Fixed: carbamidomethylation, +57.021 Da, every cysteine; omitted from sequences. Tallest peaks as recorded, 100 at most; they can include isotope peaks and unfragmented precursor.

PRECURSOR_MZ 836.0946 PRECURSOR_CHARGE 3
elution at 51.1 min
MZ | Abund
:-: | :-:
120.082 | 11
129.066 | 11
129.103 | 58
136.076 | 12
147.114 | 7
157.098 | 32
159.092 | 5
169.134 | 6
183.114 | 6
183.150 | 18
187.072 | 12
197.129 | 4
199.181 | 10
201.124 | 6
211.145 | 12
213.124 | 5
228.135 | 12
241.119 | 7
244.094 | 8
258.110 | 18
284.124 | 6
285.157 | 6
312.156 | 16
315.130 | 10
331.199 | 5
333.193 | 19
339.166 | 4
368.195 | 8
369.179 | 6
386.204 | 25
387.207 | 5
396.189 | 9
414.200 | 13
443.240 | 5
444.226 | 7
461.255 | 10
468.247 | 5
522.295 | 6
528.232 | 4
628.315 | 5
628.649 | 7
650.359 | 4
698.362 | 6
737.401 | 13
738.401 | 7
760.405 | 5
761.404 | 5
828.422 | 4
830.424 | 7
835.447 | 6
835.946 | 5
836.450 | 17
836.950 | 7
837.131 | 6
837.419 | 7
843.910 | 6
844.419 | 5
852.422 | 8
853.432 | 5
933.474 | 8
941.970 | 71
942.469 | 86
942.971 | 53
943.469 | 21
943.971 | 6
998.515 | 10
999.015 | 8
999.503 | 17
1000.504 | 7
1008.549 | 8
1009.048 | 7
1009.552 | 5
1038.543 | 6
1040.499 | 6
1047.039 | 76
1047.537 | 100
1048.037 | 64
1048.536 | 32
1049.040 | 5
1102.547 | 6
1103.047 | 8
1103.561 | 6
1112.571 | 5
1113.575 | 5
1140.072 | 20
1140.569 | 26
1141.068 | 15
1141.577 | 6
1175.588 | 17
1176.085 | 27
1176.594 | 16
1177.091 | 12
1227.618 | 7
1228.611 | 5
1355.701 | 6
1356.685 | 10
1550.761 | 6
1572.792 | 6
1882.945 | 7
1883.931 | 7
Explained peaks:
| m/z | ion |
|---|---|
| 120.082 | imm. F |
| 129.066 | internal AG |
| 129.103 | a2 |
| 136.076 | imm. Y |
| 147.114 | y1 |
| 157.098 | b2 |
| 159.092 | imm. W |
| 169.134 | internal PV-CO |
| 183.150 | internal PL-CO |
| 187.072 | internal GE |
| 197.129 | internal PV |
| 211.145 | internal PL |
| 228.135 | b3 |
| 258.110 | internal AGE |
| 284.124 | internal GEP |
| 285.157 | b4 |
| 312.156 | internal PVD |
| 333.193 | y2 |
| 386.204 | a5 |
| 387.207 | a5 M+1 |
| 396.189 | b5-H2O |
| 414.200 | b5 |
| 443.240 | y3-H2O |
| 444.226 | y3-NH3 |
| 461.255 | y3 |
| 522.295 | internal PLPVD |
| 528.232 | internal PVDSE |
| 737.401 | y5 |
| 738.401 | y5 M+1 |
| 830.424 | parent-NH3^3 |
| 843.910 | y13^2 |
| 844.419 | y13^2 M+1 |
| 852.422 | y6 |
| 853.432 | y6 M+1 |
| 941.970 | y15^2 |
| 942.469 | y15^2 M+1 |
| 942.971 | y15^2 M+2 |
| 943.469 | y15^2 M+3 |
| 998.515 | y16^2 |
| 999.015 | y16^2 M+1 |
| 999.503 | y7 |
| 1000.504 | y7 M+1 |
| 1047.039 | y17^2 |
| 1047.537 | y17^2 M+1 |
| 1048.037 | y17^2 M+2 |
| 1048.536 | y17^2 M+3 |
| 1102.547 | y18-H2O^2 |
| 1103.047 | y18-H2O^2 M+1 |
| 1112.571 | y8 |
| 1113.575 | y8 M+1 |
| 1140.072 | y19^2 |
| 1140.569 | y19^2 M+1 |
| 1141.068 | y19^2 M+2 |
| 1141.577 | y19^2 M+3 |
| 1175.588 | y20^2 |
| 1176.085 | y20^2 M+1 |
| 1176.594 | y20^2 M+2 |
| 1177.091 | y20^2 M+3 |
| 1227.618 | y9 |
| 1228.611 | y9 M+1 |
| 1355.701 | y10 |
| 1882.945 | y15 |
Peptide matches:
- GVAGEPLPVDSEKDIFDYIQWK, near certain
PTMs: none
Formula: C116H172N26O36
Backbone bonds with an ion: 16 of 21
Taxon: Homo sapiens
Neutral mass: 2505.262 Da

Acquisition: The material is from Homo sapiens. Peptide fragmentation: HCD.